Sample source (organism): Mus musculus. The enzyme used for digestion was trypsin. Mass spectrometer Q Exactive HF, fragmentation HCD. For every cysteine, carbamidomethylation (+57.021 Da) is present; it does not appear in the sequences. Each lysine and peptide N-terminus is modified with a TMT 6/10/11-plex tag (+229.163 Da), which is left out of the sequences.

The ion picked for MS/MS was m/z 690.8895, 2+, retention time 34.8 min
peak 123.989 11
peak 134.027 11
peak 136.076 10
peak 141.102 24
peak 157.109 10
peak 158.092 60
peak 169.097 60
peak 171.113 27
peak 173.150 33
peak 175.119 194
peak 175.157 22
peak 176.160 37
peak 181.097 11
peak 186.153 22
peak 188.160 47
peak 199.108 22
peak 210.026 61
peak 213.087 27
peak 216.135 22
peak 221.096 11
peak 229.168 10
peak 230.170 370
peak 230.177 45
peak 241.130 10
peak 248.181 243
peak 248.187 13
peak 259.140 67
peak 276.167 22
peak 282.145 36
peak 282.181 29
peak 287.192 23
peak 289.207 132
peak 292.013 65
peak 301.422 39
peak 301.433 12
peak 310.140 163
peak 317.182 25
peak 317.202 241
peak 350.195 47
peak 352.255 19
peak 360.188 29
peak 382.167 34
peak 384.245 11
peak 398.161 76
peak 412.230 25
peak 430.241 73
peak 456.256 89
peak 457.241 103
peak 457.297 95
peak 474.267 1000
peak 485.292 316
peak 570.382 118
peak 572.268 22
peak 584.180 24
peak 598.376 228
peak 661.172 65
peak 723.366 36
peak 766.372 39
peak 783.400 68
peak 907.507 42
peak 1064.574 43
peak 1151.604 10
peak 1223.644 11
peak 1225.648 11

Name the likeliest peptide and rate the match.
SPALPPDPTTR
Conf.: high, 99%

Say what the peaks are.
| m/z | ion |
|---|---|
| 474.267 | y4+ |
| 230.170 | cleaved tag |
| 485.292 | b3+ |
| 317.202 | b1+ |
| 598.376 | b4+ |
| 175.119 | y1+ |
| 310.140 | internal PPD |
| 289.207 | a1+ |
| 570.382 | a4+ |
| 457.241 | y4-NH3+ |
| 457.297 | a3+ |
| 456.256 | y4-H2O+ |
| 783.400 | y7+ |
| 259.140 | y2-NH3+ |
| 169.097 | internal PA |
| 158.092 | y1-NH3+ |
| 1064.574 | y10+ |
| 907.507 | b7+ |
| 766.372 | y7-NH3+ |
| 360.188 | y3-NH3+ |
| 282.181 | internal PAL |
| 213.087 | internal PD |
| 171.113 | internal PT-CO |
| 141.102 | internal PA-CO |
| 199.108 | internal PT |
| 276.167 | y2+ |
| 572.268 | y5-NH3+ |
| 181.097 | internal PT-H2O |
| 157.109 | y1-H2O+ |

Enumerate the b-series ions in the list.
b1, b3, b4 and b7.

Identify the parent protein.
Protein shisa-7 (Shisa7, Q8C3Q5), residues 455 to 465.

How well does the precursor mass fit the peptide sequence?
Since the calculated m/z is 690.8879, the error works out to +2.4 ppm.